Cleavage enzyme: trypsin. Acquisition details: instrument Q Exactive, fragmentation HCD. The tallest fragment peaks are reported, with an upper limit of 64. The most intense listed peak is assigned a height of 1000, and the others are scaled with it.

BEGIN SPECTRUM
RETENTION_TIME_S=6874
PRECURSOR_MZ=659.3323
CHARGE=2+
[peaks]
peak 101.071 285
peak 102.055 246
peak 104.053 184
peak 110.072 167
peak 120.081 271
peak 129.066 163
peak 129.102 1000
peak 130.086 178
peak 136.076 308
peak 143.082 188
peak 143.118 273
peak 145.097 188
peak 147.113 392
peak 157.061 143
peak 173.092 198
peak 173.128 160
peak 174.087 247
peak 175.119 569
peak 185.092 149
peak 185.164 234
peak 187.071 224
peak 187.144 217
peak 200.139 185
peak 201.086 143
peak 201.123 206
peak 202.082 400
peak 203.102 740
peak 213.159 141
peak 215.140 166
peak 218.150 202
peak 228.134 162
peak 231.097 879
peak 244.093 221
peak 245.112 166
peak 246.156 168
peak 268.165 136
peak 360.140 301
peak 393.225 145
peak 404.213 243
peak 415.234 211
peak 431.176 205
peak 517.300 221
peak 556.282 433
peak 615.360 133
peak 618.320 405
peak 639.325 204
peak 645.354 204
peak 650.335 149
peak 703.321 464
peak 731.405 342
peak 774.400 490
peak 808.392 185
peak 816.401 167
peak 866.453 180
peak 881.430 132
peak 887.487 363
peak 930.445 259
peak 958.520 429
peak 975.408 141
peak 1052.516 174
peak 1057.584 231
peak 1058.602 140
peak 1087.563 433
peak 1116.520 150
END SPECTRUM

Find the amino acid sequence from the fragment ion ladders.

Neutral mass 1316.650 Da (precursor m/z 659.3323, 2+).

y series (read from the C-terminus; start 19.018, water plus a proton):
y1 147.113: +128.095 = K
y2 218.150: +71.037 = A
y? 404.213: +186.063 = a mass that would fit W, or A + D, or E + G
y? 517.300: +113.087 = L/I
y? 645.354: +128.054 = Q
y? 774.400: +129.046 = E
y? 887.487: +113.087 = L/I
y? 958.520: +71.033 = A
y? 1087.563: +129.043 = E
Mass difference, last y ion to MH+: 230.09 = a mass that would fit E + T, or M + V

b ladder from the N-terminus, baseline proton = 1.007:
b2 231.097: +230.090 = a mass that would fit E + T, or M + V
b3 360.140: +129.043 = E
b4 431.176: +71.036 = A

Combined: [230.090]EALEQL[186.063]AK. These steps give only the mass of each gap. Any L could be I.

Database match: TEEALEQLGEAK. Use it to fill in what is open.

Gap 230.090 -> TE (230.090)
Gap 186.063 -> GE (186.064)
Whole peptide: calculated 1316.646 Da, measured 1316.650.

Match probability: 99%
Ions assigned:
  129.102 y1-H2O
  231.097 b2
  203.102 a2
  774.400 y7
  1087.563 y10
  958.520 y9
  147.113 y1
  887.487 y8
  360.140 b3
  101.071 imm Q
  102.055 imm E
  404.213 y4
  517.300 y5
  201.123 y2-NH3
  431.176 b4
  645.354 y6
  218.150 y2
  200.139 y2-H2O
  130.086 y1-NH3